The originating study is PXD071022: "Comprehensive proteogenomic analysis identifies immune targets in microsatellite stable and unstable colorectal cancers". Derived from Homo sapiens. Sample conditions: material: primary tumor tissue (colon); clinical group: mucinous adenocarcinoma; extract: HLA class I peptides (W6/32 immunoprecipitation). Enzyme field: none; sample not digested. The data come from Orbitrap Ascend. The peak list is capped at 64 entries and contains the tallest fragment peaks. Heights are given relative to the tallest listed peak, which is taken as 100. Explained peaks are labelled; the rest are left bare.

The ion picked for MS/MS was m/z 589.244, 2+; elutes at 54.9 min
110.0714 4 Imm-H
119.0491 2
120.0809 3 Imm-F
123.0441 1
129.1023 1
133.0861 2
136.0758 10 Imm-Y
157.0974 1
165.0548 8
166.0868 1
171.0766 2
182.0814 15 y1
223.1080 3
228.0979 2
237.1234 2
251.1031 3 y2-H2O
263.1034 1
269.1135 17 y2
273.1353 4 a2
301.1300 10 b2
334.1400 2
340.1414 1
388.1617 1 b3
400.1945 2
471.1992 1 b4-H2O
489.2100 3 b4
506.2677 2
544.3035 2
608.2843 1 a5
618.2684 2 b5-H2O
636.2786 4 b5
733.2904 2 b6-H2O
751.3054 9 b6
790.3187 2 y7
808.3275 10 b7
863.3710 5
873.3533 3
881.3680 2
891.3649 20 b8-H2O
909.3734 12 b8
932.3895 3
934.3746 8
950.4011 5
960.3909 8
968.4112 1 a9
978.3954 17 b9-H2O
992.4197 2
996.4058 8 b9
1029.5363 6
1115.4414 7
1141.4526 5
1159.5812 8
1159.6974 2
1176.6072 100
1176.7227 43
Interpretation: HYSTFDGTSY
Probability: 99%
Could also be: none in contention
Modifications: none | Theoretical neutral mass: 1176.4724 Da | Share of listed intensity explained: 40% | Bond coverage: 8 of 9 | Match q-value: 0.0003 | Protein: Mucin-5B (MUC5B, Q9HC84) | Taxon: Homo sapiens | Precursor neutral mass: 1176.473 Da